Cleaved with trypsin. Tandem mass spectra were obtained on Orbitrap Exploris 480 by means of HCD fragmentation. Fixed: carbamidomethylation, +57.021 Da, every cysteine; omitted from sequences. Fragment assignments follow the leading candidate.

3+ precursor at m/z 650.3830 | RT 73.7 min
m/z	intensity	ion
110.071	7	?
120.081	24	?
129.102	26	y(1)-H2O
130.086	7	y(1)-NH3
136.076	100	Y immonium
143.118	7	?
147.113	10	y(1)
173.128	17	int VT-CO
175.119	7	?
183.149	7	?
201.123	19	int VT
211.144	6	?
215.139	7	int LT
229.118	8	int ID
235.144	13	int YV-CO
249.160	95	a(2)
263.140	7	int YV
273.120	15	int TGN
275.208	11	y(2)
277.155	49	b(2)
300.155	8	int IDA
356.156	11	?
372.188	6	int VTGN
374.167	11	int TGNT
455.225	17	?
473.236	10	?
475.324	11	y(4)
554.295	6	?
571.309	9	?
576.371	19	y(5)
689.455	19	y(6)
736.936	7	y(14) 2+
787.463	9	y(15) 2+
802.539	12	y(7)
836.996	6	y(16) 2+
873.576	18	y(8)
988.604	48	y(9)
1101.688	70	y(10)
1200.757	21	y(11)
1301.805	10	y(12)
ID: IYVTGNTVIDALLTTVKK
Reliability: 99%
PTMs: none; Calculated mass: 1948.1245 Da; Precursor error: +1.4 ppm; Intensity explained: 85%; Bonds covered: 14 of 17; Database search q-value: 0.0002; Neutral mass: 1948.127 Da